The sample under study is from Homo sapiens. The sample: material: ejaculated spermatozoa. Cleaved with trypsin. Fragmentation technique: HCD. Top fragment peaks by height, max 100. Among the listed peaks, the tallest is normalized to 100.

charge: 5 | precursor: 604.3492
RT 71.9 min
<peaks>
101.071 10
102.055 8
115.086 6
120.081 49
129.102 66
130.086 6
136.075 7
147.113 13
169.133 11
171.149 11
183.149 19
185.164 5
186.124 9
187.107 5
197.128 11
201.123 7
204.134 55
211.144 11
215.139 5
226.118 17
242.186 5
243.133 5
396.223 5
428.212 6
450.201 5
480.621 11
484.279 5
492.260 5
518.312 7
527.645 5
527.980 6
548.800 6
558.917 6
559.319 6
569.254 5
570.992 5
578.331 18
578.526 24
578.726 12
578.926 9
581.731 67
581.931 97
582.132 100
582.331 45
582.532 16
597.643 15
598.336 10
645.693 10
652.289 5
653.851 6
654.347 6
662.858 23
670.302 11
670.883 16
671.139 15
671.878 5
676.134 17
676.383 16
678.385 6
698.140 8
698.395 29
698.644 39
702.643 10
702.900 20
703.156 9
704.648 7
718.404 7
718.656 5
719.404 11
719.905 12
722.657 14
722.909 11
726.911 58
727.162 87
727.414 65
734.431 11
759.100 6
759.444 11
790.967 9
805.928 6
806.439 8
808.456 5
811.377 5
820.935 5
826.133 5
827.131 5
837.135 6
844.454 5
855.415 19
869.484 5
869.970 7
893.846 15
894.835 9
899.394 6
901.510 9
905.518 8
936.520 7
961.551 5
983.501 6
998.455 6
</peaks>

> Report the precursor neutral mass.
3016.710 Da [(m/z − 1.00728) × 5].

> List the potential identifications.
#1 LPQGLSFAKRLQQLIEVLKGKTYSDGK | high, 99%

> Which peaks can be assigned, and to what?
immonium Q at 101.071, immonium E at 102.055, immonium F at 120.081, y1-H2O at 129.102, y1-NH3 at 130.086, immonium Y at 136.075, y1 at 147.113, a2 at 183.149, y2-H2O at 186.124, y2-NH3 at 187.107, y2 at 204.134, b2 at 211.144, b4 at 396.223, y8++ at 428.212, y9++ at 492.260, b14+++ at 527.645, b14+++ iso1 at 527.980, y10++ at 548.800, y5 at 569.254, b6-H2O at 578.331, y26^5 at 581.731, y26^5 iso1 at 581.931, y26^5 iso2 at 582.132, y26^5 iso3 at 582.331, y11++ at 598.336, y6-H2O at 652.289, y12-H2O++ at 653.851, y12-NH3++ at 654.347, y12++ at 662.858, y6 at 670.302, y13++ at 719.404, y13++ iso1 at 719.905, b13++ at 734.431, y20+++ at 759.100, b14++ at 790.967, y22+++ at 837.135, y8 at 855.415, y24+++ at 893.846, y25+++ at 936.520, b17++ at 961.551, y9 at 983.501